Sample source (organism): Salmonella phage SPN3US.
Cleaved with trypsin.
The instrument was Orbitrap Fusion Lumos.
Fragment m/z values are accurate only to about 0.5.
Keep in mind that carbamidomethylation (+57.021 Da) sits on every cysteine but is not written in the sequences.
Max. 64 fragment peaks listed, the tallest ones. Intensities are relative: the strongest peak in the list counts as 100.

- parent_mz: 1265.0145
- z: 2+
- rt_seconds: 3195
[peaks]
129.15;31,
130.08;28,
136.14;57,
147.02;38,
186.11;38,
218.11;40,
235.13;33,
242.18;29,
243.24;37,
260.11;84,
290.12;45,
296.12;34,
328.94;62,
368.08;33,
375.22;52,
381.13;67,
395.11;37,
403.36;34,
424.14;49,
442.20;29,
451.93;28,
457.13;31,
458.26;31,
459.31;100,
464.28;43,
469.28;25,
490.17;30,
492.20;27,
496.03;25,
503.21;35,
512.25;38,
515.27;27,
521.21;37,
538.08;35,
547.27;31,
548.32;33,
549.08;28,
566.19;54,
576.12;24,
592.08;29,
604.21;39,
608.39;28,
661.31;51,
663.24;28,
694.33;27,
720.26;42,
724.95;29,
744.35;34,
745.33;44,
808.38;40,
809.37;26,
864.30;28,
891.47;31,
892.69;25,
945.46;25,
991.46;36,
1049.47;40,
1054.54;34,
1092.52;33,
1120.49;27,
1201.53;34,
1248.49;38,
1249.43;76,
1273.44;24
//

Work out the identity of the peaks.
{"y1": 147.02, "y2": 260.11, "y3": 375.22, "y4": 490.17, "y5": 604.21, "y6": 661.31, "y7": 808.38, "y12++": 724.95, "b2": 186.11, "b3": 243.24, "b5": 566.19, "y1-H2O": 129.15, "y2-H2O": 242.18, "b7-H2O": 720.26, "immonium Y": 136.14, "y7 M+1": 809.37}

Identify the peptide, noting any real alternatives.
GQGCYATGAGTGIGCYM(+15.99)M(+15.99)GNDDLK - 99%

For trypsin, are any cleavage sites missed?
Zero.

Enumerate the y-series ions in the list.
y1, y2, y3, y4, y5, y6, y7 and y12.

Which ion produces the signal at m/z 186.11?
The ion at m/z 186.11 is b2, corresponding to the first 2 residues (GQ), charge 1+.